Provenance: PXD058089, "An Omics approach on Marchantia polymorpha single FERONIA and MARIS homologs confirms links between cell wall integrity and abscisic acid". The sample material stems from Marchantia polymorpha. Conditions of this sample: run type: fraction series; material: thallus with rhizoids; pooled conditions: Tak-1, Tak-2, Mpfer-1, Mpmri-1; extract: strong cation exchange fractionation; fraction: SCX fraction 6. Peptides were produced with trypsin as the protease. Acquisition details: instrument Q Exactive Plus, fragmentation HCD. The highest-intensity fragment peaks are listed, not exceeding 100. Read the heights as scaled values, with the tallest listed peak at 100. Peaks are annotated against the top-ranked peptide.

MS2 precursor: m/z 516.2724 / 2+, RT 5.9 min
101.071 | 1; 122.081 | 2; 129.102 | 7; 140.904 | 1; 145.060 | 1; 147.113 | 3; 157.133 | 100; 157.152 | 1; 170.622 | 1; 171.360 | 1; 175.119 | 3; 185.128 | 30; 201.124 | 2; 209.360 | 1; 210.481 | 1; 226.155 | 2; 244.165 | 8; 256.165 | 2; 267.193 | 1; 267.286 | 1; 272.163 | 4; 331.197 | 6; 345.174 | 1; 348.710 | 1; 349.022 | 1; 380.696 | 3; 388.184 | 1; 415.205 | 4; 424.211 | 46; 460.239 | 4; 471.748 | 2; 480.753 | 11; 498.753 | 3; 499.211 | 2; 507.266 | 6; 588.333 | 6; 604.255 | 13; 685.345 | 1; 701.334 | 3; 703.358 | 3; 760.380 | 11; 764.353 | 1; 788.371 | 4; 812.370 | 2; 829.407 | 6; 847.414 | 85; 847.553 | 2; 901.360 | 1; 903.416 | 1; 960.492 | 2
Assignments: 147.113 = y_1; 244.165 = y_2; 331.197 = y_3; 460.239 = y_4; 588.333 = y_5; 703.358 = y_6; 760.380 = y_7; 380.696 = y_7(2+); 847.414 = y_8; 424.211 = y_8(2+); 960.492 = y_9; 480.753 = y_9(2+); 185.128 = b_2; 272.163 = b_3; 788.371 = b_8; 129.102 = y_1-H2O; 226.155 = y_2-H2O; 685.345 = y_6-H2O; 829.407 = y_8-H2O; 415.205 = y_8-H2O(2+); 471.748 = y_9-H2O(2+); 157.133 = a_2; 507.266 = precursor-H2O(2+); 145.060 = internal SG; 201.124 = internal IS; 345.174 = internal KES; 388.184 = internal SGDK
Likeliest peptide: AISGDKESPK 99%
Modified residues: none; Molecular formula: C43H74N12O17; Explained intensity: 88%; Cleavages seen: 9 of 9; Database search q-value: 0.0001; Neutral mass: 1030.530 Da